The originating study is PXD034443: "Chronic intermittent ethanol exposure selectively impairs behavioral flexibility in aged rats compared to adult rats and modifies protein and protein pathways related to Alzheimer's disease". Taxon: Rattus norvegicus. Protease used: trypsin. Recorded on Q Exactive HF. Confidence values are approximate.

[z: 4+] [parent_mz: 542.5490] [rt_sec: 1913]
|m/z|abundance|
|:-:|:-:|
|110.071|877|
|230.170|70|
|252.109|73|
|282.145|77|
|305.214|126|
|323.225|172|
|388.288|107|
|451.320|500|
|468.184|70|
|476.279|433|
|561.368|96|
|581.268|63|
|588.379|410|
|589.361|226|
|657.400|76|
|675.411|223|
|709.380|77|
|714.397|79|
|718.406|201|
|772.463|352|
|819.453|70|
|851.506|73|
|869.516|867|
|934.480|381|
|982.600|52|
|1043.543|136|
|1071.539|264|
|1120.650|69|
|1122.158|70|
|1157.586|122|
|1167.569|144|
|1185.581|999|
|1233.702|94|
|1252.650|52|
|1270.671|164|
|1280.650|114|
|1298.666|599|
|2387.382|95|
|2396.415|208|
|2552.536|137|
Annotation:
1185.58	b8
110.07	imm H
869.52	y5
1298.67	b9
451.32	y1
476.28	b2
588.38	y2
772.46	y4
589.36	b3
675.41	y3
718.41	b4
1270.67	a9
1167.57	b8-18
305.21	intact tag
1157.59	a8
1280.65	b9-18
561.37	a3
282.15	int PPS
657.40	y3-18
252.11	int NH
851.51	y5-18
819.45	b5
468.18	int TNHD
982.60	y6
Likeliest peptide: (tmtpro)-GNIETNHDLPPSHK(tmtpro) (0.99)
Modified residues: a TMTpro tag on the N-terminus and a TMTpro tag on K14; Formula: C82[13C]14H153N23[15N]4O29; Calculated mass: 2166.1679 Da; Matched intensity: 77%; From protein: Isocitrate dehydrogenase [NAD] subunit gamma 1, mitochondrial (Idh3g, P41565); Residues: 116-129; Neutral mass: 2166.167 Da; Residues the ladder does not order: G1-N2, N6-D8